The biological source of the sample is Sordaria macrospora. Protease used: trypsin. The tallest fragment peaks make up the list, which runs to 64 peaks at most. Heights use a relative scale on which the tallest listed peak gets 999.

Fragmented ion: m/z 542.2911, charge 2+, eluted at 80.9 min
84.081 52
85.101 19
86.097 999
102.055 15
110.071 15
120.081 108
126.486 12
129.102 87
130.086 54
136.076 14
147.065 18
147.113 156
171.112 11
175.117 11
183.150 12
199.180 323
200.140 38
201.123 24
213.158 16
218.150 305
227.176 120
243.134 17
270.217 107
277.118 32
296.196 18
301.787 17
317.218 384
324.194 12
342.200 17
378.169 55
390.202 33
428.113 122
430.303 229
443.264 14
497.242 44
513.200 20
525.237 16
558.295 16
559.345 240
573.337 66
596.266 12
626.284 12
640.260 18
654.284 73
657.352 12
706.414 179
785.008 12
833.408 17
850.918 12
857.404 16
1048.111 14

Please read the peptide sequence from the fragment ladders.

The precursor m/z of 542.2911 at charge 2+ translates to a neutral mass of 1082.568 Da.

y series, C-terminal end first, starting from the mass of water plus a proton (19.018):
y1 147.113: +128.095 = K
y2 218.150: +71.037 = A
y3 317.218: +99.068 = V
y4 430.303: +113.085 = L/I
y5 559.345: +129.042 = E
y6 706.414: +147.069 = F
y7 857.404: +150.990 = C(+47.98)
Intact peptide (MH+) less the final y ion: 226.17 = possibly L/I + L/I

b series (read from the N-terminus; start 1.007, a proton):
b2 227.176: +226.169 = possibly L/I + L/I
b3 378.169: +150.993 = C(+47.98)
b4 525.237: +147.068 = F
b5 654.284: +129.047 = E

These singly charged ions give only part of the sequence: <gap 226.169>C(triox)FELVAK. Mass does not tell L from I, so L stands for either.

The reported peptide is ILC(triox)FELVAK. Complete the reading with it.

IL weighs 226.168, for the gap of 226.169.
Calculated mass 1082.568 Da; observed 1082.568 Da.

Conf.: 0.90
Ions assigned:
ion	m/z
K-NH3 immonium	84.081
L/I immonium	86.097
E immonium	102.055
F immonium	120.081
y1-H2O	129.102
y1-NH3	130.086
y1	147.113
internal-VA	171.112
a2	199.180
y2-H2O	200.140
y2-NH3	201.123
internal-LV	213.158
y2	218.150
b2	227.176
internal-EL	243.134
internal-FE	277.118
y3	317.218
internal-ELV-H2O	324.194
internal-ELV	342.200
b3	378.169
internal-FEL	390.202
internal-C(triox)FE	428.113
y4	430.303
a4	497.242
b4	525.237
y5	559.345
a5	626.284
b5	654.284
y6	706.414
y7	857.404